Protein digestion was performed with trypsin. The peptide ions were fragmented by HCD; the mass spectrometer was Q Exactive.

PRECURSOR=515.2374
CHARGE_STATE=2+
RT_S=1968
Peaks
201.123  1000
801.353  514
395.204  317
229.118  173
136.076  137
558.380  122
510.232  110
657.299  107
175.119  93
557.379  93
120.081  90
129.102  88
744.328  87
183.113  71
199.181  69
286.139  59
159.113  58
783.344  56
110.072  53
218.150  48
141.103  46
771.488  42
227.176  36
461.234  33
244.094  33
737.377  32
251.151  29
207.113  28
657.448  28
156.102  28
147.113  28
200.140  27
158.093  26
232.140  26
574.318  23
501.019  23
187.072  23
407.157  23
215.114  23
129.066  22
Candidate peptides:
- DLGSFDYGR | 50%
- DIGSFDYGR | 50%
I/L variants: identical fragment masses.
Matched peaks (first sequence):
- immonium F, 120.081
- immonium Y, 136.076
- y1-17, 158.093
- y1, 175.119
- a2, 201.123
- y2-17, 215.114
- b2, 229.118
- y2, 232.140
- b3, 286.139
- y3, 395.204
- int GSFD, 407.157
- y4, 510.232
- y5, 657.299
- y6, 744.328
- y7-18, 783.344
- y7, 801.353